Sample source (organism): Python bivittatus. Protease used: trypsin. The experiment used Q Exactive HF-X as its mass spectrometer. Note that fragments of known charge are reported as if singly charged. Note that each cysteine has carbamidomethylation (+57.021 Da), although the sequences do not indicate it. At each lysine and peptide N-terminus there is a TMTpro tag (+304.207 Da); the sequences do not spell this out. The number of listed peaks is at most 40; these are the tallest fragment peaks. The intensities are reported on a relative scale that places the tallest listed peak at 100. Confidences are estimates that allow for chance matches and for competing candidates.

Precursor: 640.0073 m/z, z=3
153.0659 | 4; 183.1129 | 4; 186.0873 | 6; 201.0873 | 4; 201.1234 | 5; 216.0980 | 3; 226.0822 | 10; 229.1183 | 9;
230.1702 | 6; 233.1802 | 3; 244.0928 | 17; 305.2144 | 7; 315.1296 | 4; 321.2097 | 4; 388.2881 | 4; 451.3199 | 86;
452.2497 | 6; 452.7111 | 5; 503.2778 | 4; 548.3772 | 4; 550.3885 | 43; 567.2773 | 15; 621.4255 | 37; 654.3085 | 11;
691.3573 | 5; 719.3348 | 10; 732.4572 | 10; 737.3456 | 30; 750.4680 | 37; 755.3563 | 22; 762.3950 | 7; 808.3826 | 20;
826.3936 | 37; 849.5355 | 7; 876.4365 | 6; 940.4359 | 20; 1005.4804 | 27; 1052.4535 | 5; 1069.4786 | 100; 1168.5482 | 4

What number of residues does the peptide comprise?
Number of residues: 12.

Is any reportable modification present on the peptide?
Affirmative: oxidation on M1.

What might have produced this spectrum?
M[+15.9949]DSTANEVEAVK
P(correct): 0.99

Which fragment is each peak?
451.3199 y1
550.3885 y2
621.4255 y3
750.4680 y4
849.5355 y5
452.2497 b1
567.2773 b2
654.3085 b3
755.3563 b4
826.3936 b5
940.4359 b6
1069.4786 b7
1168.5482 b8
732.4572 y4-H2O
503.2778 b2-CH4SO
691.3573 b4-CH4SO
737.3456 b4-H2O
762.3950 b5-CH4SO
808.3826 b5-H2O
876.4365 b6-CH4SO
1005.4804 b7-CH4SO
1052.4535 b7-NH3
186.0873 internal AN
201.0873 internal EA
201.1234 internal EV-CO
216.0980 internal NE-CO
226.0822 internal NE-H2O
229.1183 internal EV
244.0928 internal NE
315.1296 internal ANE
305.2144 whole tag